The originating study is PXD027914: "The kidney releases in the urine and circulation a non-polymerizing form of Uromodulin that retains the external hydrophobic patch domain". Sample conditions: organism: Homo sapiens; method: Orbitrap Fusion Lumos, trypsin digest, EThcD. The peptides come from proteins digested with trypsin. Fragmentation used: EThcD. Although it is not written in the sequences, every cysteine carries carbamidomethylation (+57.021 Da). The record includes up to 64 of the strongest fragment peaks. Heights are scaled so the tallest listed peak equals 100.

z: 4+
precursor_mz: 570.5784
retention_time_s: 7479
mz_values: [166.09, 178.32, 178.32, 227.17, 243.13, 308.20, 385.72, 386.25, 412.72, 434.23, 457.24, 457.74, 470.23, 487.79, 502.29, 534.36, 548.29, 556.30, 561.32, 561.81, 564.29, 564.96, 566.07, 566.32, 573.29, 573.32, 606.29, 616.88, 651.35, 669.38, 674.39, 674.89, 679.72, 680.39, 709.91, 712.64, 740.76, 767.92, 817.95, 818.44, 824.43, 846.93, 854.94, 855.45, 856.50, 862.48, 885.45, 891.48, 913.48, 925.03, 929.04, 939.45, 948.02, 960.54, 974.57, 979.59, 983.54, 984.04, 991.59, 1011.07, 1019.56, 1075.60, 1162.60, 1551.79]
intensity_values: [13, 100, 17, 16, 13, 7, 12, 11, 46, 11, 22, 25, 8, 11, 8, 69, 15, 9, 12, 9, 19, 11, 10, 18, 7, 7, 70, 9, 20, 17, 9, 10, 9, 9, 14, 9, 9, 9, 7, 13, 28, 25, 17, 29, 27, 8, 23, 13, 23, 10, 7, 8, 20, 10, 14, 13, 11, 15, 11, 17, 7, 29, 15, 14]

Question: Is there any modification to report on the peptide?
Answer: No reportable modification.

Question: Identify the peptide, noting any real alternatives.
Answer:
- LETAHLIALRPDADTFLAAIK | fairly confident

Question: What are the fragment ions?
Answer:
mz,ion
679.72,y19 3+
386.25,z4
862.48,z8
651.35,z12 2+
856.50,z16 2+
925.03,z17 2+
960.54,z18 2+
1011.07,z19 2+
243.13,b2
979.59,c9
616.88,c11 2+
674.39,c12 2+
709.91,c13 2+
817.95,c15 2+
891.48,c16 2+
948.02,c17 2+
983.54,c18 2+
1075.60,c20 2+
566.07,prec-H2O 4+
566.32,prec-NH3 4+
674.89,c12 2+ M+1
818.44,c15 2+ M+1
984.04,c18 2+ M+1

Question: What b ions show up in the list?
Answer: b2.

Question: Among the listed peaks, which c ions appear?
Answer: c9, c11, c12, c13, c15, c16, c17, c18 and c20.

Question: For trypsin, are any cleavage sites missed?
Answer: Zero.